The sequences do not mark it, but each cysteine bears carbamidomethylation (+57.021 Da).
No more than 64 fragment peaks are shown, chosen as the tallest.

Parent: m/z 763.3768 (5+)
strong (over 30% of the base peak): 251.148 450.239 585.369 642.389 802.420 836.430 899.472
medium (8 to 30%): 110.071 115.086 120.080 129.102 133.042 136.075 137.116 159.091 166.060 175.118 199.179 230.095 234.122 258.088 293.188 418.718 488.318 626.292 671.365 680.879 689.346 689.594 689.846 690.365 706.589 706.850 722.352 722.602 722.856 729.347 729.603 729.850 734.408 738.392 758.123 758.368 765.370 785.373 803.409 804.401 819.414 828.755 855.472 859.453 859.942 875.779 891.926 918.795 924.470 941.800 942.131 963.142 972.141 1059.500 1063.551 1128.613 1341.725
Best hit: IHNQNNEQAWKEILKWEALHAAECPCGPSLIR, very likely, 90%
Mods: only the fixed ones
Elemental formula: C167H258N50O49S2
Calculated mass: 3811.8675 Da
Mass error: -5.2 ppm
Share of listed intensity explained: 44%
Bond coverage: 9 of 31
Organism: Homo sapiens
Ion assignments:
ion	m/z
Imm-H	110.071
Imm-C(cam)	133.042
Imm-W	159.091
y1	175.118
internal-CP-CO	230.095
b2	251.148
internal-CP	258.088
y5²⁺	293.188
y8²⁺	450.239
y4	488.318
y5	585.369
y6	642.389
y7	802.420
b22³⁺	875.779
y8	899.472
b23³⁺	918.795
b24³⁺	972.141
y9	1059.500

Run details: The sample comes from Homo sapiens. The protein sample was treated with trypsin for digestion. MS/MS fragmentation: HCD.